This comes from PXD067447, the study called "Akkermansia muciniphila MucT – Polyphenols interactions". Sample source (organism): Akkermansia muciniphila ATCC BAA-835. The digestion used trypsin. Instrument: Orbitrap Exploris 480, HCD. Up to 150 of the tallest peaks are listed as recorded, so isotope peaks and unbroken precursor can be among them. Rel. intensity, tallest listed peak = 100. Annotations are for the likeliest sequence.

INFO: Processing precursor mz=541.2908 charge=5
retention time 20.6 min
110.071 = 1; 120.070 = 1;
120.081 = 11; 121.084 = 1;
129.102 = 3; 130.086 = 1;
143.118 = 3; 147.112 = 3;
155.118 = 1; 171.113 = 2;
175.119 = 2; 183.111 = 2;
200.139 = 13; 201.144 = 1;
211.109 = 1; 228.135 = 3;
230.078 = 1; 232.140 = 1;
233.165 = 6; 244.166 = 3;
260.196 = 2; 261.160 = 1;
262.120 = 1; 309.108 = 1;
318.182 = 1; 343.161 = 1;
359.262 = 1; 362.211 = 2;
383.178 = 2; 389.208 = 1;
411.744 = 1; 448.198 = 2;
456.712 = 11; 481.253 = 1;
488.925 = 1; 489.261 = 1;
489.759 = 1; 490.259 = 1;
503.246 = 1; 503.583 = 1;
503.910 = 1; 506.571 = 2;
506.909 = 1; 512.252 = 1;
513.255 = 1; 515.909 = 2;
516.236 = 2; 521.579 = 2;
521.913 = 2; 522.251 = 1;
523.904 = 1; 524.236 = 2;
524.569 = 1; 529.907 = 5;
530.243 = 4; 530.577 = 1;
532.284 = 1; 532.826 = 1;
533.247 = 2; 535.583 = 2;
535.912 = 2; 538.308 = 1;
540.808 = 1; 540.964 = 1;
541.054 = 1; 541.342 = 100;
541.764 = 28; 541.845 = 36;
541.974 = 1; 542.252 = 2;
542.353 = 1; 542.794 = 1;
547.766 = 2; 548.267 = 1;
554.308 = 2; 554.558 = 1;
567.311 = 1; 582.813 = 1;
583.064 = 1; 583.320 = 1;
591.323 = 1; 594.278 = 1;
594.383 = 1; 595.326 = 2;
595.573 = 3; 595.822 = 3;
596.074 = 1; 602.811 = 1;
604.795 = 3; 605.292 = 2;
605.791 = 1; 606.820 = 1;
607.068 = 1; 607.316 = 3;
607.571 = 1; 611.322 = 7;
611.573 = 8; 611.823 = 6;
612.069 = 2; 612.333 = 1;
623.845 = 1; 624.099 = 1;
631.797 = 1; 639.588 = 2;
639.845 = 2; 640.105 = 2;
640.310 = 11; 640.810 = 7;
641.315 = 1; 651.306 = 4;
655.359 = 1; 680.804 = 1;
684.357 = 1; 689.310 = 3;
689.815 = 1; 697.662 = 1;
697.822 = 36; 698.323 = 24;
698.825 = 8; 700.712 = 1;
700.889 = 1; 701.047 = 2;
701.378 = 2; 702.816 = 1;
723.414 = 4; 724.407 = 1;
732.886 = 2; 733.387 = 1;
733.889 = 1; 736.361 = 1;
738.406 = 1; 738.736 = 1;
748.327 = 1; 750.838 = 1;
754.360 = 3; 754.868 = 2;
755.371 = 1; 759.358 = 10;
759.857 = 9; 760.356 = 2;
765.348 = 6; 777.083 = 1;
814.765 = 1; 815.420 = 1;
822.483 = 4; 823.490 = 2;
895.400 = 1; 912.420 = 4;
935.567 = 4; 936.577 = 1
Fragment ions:
m/z 175.119: y1 +R
m/z 389.208: y6(2+)
m/z 567.311: y9(2+) +LKD
m/z 684.357: y11(2+) +SF
m/z 732.886: y12(2+) +P
m/z 488.925: y12(3+)
m/z 700.712: y17(3+)
m/z 738.406: y18(3+) +L
m/z 814.765: y20(3+) +ND
m/z 489.261: y20(5+)
m/z 261.160: b2 +FI
m/z 700.889: y12-CH4SO(2+)
m/z 611.322: b10-NH3(2+)
m/z 233.165: a2
m/z 110.071: Imm-H
m/z 120.081: Imm-F
m/z 121.084: Imm-F+i
m/z 611.823: b10-NH3(2+)+i
m/z 701.047: y17(3+)+i
m/z 701.378: y17(3+)+2i
m/z 733.387: y12(2+)+i
m/z 733.889: y12(2+)+2i
m/z 738.736: y18(3+)+i
Ranked matches: {"FINDLHDRVKPSFLKDM(+15.99)EAVRR": "fairly confident"}
PTMs: oxidation on M17
Theoretical neutral mass: 2701.4122 Da
Matched intensity: 10%
Cleavages seen: 8 of 21
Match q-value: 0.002
From protein: oligopeptidase A (Amuc_2167, B2UPU6)
Residues: 298-319
Taxon: Akkermansia muciniphila